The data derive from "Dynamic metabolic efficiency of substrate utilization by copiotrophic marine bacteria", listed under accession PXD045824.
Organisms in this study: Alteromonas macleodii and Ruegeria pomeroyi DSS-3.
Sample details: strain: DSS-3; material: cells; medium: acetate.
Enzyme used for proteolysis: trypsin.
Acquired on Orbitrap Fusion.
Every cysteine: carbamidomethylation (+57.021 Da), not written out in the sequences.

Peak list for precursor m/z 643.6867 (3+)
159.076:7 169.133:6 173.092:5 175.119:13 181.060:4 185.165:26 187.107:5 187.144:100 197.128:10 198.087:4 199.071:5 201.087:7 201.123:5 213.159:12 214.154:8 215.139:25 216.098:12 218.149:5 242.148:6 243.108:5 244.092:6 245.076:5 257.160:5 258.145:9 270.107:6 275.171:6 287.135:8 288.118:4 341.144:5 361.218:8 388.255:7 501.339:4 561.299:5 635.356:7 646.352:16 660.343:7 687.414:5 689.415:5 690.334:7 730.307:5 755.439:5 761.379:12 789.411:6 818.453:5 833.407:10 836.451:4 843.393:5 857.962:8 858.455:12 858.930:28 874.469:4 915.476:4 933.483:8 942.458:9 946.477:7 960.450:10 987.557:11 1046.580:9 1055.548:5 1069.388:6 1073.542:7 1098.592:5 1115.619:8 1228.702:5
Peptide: TIAESAQLQDGKWLLQK (prob. 0.99)
PTMs: none
Formula: C86H141N23O27
Mass error: +0.8 ppm
Bond coverage: 8 of 16
Protein: Permease, YjgP/YjgQ family (SPO2454, Q5LQN4)
Neutral mass: 1928.038 Da
Interpreted peaks:
187.144	a2
197.128	b2-H2O
215.139	b2
257.160	y2-H2O
258.145	y2-NH3
270.107	int. AES-H2O
275.171	y2
287.135	int. SAQ
288.118	int. AES
388.255	y3
501.339	y4
687.414	y5
857.962	y15^2
987.557	y8
1098.592	y9-NH3
1115.619	y9
1228.702	y10